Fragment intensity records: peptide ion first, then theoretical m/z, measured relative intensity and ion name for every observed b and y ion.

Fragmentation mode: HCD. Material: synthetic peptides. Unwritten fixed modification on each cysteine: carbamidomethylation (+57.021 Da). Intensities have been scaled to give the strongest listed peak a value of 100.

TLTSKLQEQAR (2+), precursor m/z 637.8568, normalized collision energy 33
(175.119, 11) [y1]
(215.139, 50) [b2]
(246.156, 6) [y2]
(316.187, 12) [b3]
(374.215, 14) [y3]
(403.219, 2) [b4]
(436.751, 21) [y7^2]
(480.267, 21) [y8^2]
(503.257, 20) [y4]
(530.791, 68) [y9^2]
(587.333, 14) [y10^2]
(631.316, 63) [y5]
(644.398, 8) [b6]
(744.400, 100) [y6]
(772.456, 3) [b7]
(872.495, 31) [y7]
(901.499, 2) [b8]
(959.527, 49) [y8]
(1060.575, 70) [y9]
(1173.659, 1) [y10]

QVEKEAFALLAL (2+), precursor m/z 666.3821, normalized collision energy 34
(132.102, 66) [y1]
(203.139, 92) [y2]
(228.134, 17) [b2]
(316.223, 13) [y3]
(357.177, 11) [b3]
(416.714, 13) [b7^2]
(452.232, 61) [b8^2]
(485.272, 5) [b4]
(508.774, 27) [b9^2]
(614.314, 7) [b5]
(685.352, 17) [b6]
(832.420, 12) [b7]
(903.457, 100) [b8]
(1016.541, 96) [b9]
(1129.625, 8) [b10]

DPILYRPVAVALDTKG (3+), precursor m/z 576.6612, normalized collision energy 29
(204.134, 11) [y2]
(213.087, 29) [b2]
(302.669, 1) [y6^2]
(305.182, 30) [y3]
(326.171, 37) [b3]
(379.713, 4) [b6^2]
(420.209, 9) [y4]
(439.255, 11) [b4]
(477.774, 2) [b8^2]
(485.782, 2) [y10^2]
(513.293, 6) [b9^2]
(533.293, 9) [y5]
(562.827, 5) [b10^2]
(563.833, 8) [y11^2]
(598.345, 3) [b11^2]
(604.330, 15) [y6]
(645.364, 70) [y12^2]
(654.887, 3) [b12^2]
(701.906, 100) [y13^2]
(703.398, 5) [y7]
(758.448, 42) [y14^2]
(774.436, 4) [y8]
(806.975, 2) [y15^2]
(954.541, 1) [b8]
(970.557, 4) [y10]
(1025.578, 8) [b9]
(1124.646, 2) [b10]
(1195.683, 2) [b11]

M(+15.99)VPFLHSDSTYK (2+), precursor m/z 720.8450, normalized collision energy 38
(147.113, 61) [y1]
(247.111, 41) [b2]
(310.176, 46) [y2]
(411.224, 12) [y3]
(419.190, 25) [y7^2]
(475.733, 11) [y8^2]
(498.256, 39) [y4]
(549.267, 9) [y9^2]
(597.793, 25) [y10^2]
(604.316, 4) [b5]
(613.283, 27) [y5]
(700.315, 87) [y6]
(837.374, 100) [y7]
(950.458, 50) [y8]
(1030.466, 13) [b9]
(1097.526, 22) [y9]
(1194.579, 61) [y10]

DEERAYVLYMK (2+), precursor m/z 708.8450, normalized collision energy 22
(147.113, 30) [y1]
(278.153, 47) [y2]
(441.217, 27) [y3]
(488.740, 12) [b8^2]
(522.289, 18) [y8^2]
(554.301, 15) [y4]
(570.272, 21) [b9^2]
(586.810, 100) [y9^2]
(635.792, 2) [b10^2]
(651.332, 82) [y10^2]
(653.369, 2) [y5]
(764.321, 2) [b6]
(863.389, 21) [b7]
(976.473, 46) [b8]
(1139.537, 60) [b9]
(1270.577, 36) [b10]

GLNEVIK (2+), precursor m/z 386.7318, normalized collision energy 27
(147.113, 16) [y1]
(171.113, 21) [b2]
(260.197, 19) [y2]
(285.156, 2) [b3]
(358.221, 3) [y6^2]
(359.265, 10) [y3]
(414.198, 2) [b4]
(488.308, 10) [y4]
(513.267, 1) [b5]
(602.351, 100) [y5]

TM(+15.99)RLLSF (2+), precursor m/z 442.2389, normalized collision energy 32
(166.086, 100) [y1]
(249.090, 3) [b2]
(253.118, 58) [y2]
(259.641, 8) [b4^2]
(316.183, 3) [b5^2]
(359.699, 3) [b6^2]
(405.191, 25) [b3]
(518.276, 34) [b4]
(631.360, 38) [b5]
(635.388, 15) [y5]
(718.392, 22) [b6]
(782.423, 8) [y6]

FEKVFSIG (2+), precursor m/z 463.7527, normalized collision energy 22
(189.123, 21) [y2]
(276.155, 7) [y3]
(277.118, 20) [b2]
(369.695, 10) [b6^2]
(405.213, 4) [b3]
(423.224, 4) [y4]
(426.237, 21) [b7^2]
(504.282, 7) [b4]
(522.292, 1) [y5]
(650.387, 42) [y6]
(738.382, 100) [b6]
(779.430, 14) [y7]
(851.466, 5) [b7]

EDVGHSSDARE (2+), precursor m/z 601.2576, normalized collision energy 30
(245.077, 35) [b2]
(344.145, 4) [b3]
(375.199, 100) [y3]
(401.178, 56) [y7^2]
(429.689, 54) [y8^2]
(479.223, 90) [y9^2]
(490.226, 6) [y4]
(527.731, 15) [b10^2]
(536.736, 29) [y10^2]
(538.226, 19) [b5]
(577.258, 29) [y5]
(625.258, 10) [b6]
(664.290, 81) [y6]
(801.349, 23) [y7]
(827.317, 33) [b8]
(858.370, 42) [y8]
(957.438, 8) [y9]

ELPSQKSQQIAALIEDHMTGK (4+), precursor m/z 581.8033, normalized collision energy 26
(147.113, 3) [y1]
(243.134, 15) [b2]
(465.721, 3) [y8^2]
(522.263, 6) [y9^2]
(557.782, 11) [y10^2]
(573.281, 8) [y5]
(590.645, 5) [y16^3]
(593.300, 22) [y11^2]
(633.332, 5) [y17^3]
(649.842, 9) [y12^2]
(662.342, 18) [y18^3]
(688.308, 5) [y6]
(694.693, 100) [y19^3]
(713.872, 5) [y13^2]
(817.351, 12) [y7]
(821.417, 3) [y15^2]
(930.435, 12) [y8]
(1043.519, 3) [y9]
(1114.556, 3) [y10]
(1185.593, 3) [y11]